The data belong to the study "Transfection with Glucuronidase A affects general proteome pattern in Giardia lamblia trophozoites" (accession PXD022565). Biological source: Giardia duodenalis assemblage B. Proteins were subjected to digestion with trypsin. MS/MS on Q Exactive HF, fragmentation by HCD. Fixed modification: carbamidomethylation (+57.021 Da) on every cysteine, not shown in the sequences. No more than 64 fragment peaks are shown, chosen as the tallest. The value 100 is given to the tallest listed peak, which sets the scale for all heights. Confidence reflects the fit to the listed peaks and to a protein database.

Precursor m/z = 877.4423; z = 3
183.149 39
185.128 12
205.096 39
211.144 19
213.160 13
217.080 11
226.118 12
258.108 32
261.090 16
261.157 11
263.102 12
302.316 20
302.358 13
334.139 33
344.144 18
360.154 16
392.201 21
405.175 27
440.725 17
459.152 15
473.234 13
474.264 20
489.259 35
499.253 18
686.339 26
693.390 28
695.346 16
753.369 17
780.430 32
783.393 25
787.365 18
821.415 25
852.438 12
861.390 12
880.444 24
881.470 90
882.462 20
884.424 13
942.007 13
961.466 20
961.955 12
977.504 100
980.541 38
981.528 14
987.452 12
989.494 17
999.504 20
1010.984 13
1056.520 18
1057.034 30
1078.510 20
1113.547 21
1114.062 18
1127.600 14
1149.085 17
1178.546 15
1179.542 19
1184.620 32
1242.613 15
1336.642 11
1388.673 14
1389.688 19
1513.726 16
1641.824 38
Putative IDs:
* FGEALDDLKPSCLGFVTSPSAYKK: 0.99
Elemental formula: C119H184N28O37S; Precursor mass error: -1.8 ppm; Bonds covered: 16 of 23; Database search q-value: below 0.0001; Observed mass: 2629.305 Da
Explained peaks:
881.470 y8
205.096 b2
1641.824 y15
980.541 y9
334.139 b3
780.430 y7
258.108 int. GEA
1184.620 y11
1057.034 y19++
693.390 y6
405.175 b4
821.415 y15++
999.504 y18++
344.144 int. LDD
989.494 b9
1149.085 y21++
1242.613 b23++
1178.546 b22++
1127.600 y10
942.007 y17++
861.390 b8